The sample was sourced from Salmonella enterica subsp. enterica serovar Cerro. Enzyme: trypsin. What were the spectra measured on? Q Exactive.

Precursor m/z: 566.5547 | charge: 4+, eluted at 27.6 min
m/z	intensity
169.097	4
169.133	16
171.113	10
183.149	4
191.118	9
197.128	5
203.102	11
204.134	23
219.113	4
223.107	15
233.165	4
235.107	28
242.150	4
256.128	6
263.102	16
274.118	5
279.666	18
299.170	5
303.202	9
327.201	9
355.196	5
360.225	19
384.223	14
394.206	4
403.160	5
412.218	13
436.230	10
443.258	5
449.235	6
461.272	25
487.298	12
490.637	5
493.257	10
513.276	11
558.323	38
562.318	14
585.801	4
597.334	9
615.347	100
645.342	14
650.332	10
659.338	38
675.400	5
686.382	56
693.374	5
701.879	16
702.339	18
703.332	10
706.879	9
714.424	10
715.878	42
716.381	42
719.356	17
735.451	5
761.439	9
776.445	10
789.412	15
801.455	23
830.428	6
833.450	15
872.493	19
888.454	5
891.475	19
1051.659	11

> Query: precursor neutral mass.
2262.190 Da; that is (m/z − 1.00728) times 4.

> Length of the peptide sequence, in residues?
The peptide is 23 residues long.

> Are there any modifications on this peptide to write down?
None to report.

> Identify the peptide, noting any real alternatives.
AGLGHEHKPVGSFLFAGPTGVGK (firm)

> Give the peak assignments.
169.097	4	?
169.133	16	internal-PV-28
171.113	10	internal-GL
183.149	4	?
191.118	9	internal-FA-28
197.128	5	internal-PV
203.102	11	?
204.134	23	y2
219.113	4	internal-FA
223.107	15	?
233.165	4	?
235.107	28	internal-SF
242.150	4	b3
256.128	6	internal-GPT
263.102	16	?
274.118	5	?
279.666	18	y6^2+
299.170	5	b4
303.202	9	y3
327.201	9	?
355.196	5	internal-PTGV
360.225	19	y4
384.223	14	?
394.206	4	?
403.160	5	?
412.218	13	internal-PTGVG
436.230	10	b5
443.258	5	y5-18
449.235	6	?
461.272	25	y5
487.298	12	?
490.637	5	?
493.257	10	?
513.276	11	?
558.323	38	y6
562.318	14	?
585.801	4	b12^2+
597.334	9	y7-18
615.347	100	y7
645.342	14	?
650.332	10	b13-18^2+
659.338	38	b13^2+
675.400	5	?
686.382	56	y8
693.374	5	?
701.879	16	?
702.339	18	b7
703.332	10	?
706.879	9	b14-18^2+
714.424	10	?
715.878	42	b14^2+
716.381	42	b14^2+ isotope
719.356	17	?
735.451	5	?
761.439	9	?
776.445	10	?
789.412	15	b15^2+
801.455	23	?
830.428	6	b8
833.450	15	y9
872.493	19	?
888.454	5	?
891.475	19	?
1051.659	11	?